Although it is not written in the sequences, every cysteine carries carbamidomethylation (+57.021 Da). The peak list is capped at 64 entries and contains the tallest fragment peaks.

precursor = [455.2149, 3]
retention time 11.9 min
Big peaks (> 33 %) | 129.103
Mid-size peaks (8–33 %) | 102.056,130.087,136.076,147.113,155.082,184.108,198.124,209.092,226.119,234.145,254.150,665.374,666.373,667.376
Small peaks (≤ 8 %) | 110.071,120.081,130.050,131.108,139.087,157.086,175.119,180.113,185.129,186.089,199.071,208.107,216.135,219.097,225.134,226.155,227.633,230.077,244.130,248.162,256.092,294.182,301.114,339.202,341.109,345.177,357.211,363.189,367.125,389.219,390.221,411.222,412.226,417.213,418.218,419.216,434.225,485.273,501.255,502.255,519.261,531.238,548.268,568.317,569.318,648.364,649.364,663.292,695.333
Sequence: DKLAGSEDNAESK [0.99]
Mass error: -2.5 ppm; Explained intensity: 46%; Protein match: ribose-phosphate diphosphokinase (Prps, Q9VT33); Protein's organism: Drosophila melanogaster; Residues whose order the peaks leave open: D1-K2, A4-G5, S6-E7
Interpreted peaks: 147.113 (y(1)), 234.145 (y(2)), 363.189 (y(3)), 434.225 (y(4)), 548.268 (y(5)), 663.292 (y(6)), 244.130 (b(2)), 357.211 (b(3)), 485.273 (b(5)), 129.103 (y(1)-H2O), 130.087 (y(1)-NH3), 345.177 (y(3)-H2O), 531.238 (y(5)-NH3), 226.119 (b(2)-H2O), 339.202 (b(3)-H2O), 411.222 (b(4)-NH3), 216.135 (a(2)), 301.114 (int DNA), 102.056 (immonium E)

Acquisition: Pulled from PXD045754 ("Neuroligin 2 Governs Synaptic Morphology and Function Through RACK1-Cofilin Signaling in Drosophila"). The origin of the sample is Drosophila melanogaster. The sample: extract: affinity pull-down. Proteins were proteolysed with trypsin. Fragmentation by HCD; spectra measured on Q Exactive.